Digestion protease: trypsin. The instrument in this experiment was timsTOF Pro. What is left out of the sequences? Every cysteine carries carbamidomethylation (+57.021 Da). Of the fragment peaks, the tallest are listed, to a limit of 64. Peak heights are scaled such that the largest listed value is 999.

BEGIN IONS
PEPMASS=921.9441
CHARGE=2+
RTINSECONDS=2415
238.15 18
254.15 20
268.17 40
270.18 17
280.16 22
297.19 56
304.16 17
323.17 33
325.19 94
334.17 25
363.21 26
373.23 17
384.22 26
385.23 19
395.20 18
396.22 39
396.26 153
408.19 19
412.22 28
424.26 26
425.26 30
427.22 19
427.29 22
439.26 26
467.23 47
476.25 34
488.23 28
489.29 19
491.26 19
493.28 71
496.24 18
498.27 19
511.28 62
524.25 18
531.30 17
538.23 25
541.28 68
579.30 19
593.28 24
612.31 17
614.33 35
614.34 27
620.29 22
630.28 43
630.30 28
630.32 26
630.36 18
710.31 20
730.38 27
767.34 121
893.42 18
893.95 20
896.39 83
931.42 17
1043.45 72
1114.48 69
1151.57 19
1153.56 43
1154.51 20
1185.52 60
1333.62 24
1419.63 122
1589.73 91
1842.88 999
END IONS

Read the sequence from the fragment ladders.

The 2+ precursor at m/z 921.9441 corresponds to a neutral mass of 1841.874 Da.

y ladder, starting at 19.018 for water plus a proton, read from the C-terminus:
y2 304.16: +285.14 = a gap (could be E + R, or V + W, in either order)
y3 467.23: +163.07 = Y
y4 630.28: +163.05 = Y
y5 767.34: +137.06 = H
y6 896.39: +129.05 = E
y7 1043.45: +147.06 = F
y8 1114.48: +71.03 = A
y9 1185.52: +71.04 = A
y11 1419.63: +234.11 = a gap (could be A + Y, or F + S, or H + P, in either order)
y13 1589.73: +170.10 = a gap (could be A + V, or G + L/I, in either order)
MH+ minus the last y ion: 253.15 = a gap (could be P + R, in either order)

From the N-terminus, the b series, with one proton (1.007) as its origin:
b ion 254.15: +253.14 = a gap (could be P + R, in either order)
b ion 325.19: +71.04 = A
b ion 424.26: +99.07 = V
b ion 511.28: +87.02 = S

From b 511.28, y 1185.52 and the neutral mass: 147.09 = F

These singly charged ions give only part of the sequence: [253.14]AVSFAAFEHYY[285.14].

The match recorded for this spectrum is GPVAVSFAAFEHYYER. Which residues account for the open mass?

- GPV: calculated 253.143, observed 253.14
- ER: calculated 285.144, observed 285.14
The whole peptide comes to 1841.874 Da, against 1841.874 measured.

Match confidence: 0.99
Assignments:
* 254.15 = b3
* 270.18 = VAV internal
* 297.19 = a4
* 304.16 = y2
* 325.19 = b4
* 396.26 = a5
* 424.26 = b5
* 467.23 = y3
* 493.28 = b6-H2O
* 511.28 = b6
* 593.28 = y9^2
* 630.28 = y4
* 710.31 = y11^2
* 767.34 = y5
* 893.42 = y15^2
* 896.39 = y6
* 1043.45 = y7
* 1114.48 = y8
* 1185.52 = y9
* 1419.63 = y11
* 1589.73 = y13
* 1842.88 = p